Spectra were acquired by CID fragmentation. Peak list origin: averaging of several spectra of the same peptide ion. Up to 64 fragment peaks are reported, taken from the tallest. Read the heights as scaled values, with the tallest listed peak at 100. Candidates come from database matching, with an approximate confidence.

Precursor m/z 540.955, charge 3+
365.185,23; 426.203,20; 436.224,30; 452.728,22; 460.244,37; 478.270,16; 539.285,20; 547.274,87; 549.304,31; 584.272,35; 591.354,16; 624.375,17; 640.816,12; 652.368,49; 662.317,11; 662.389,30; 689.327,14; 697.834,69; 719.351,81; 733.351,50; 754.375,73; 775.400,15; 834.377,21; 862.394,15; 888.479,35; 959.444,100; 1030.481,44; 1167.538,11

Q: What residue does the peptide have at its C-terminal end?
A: Arginine (R)

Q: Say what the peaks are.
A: y4 (460.244) | y5 (547.274) | y6 (733.351) | y7 (862.394) | y8 (959.444) | y9 (1030.481) | y10 (1167.538) | y10^2 (584.272) | y11^2 (640.816) | y12^2 (697.834) | y13^2 (754.375) | b5 (591.354) | b6 (662.389) | b8 (888.479) | y12-NH3^2 (689.327) | internal NIH (365.185) | internal NIHA (436.224) | internal LNIH (478.270)

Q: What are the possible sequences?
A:
* ILNIHAPEWSGEVR, 0.99

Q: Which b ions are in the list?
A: b5, b6 and b8.

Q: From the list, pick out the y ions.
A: y4, y5, y6, y7, y8, y9, y10, y11, y12 and y13.

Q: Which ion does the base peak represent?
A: The ion y8 accounts for m/z 959.444: the last 8 residues (PEWSGEVR), charge 1+.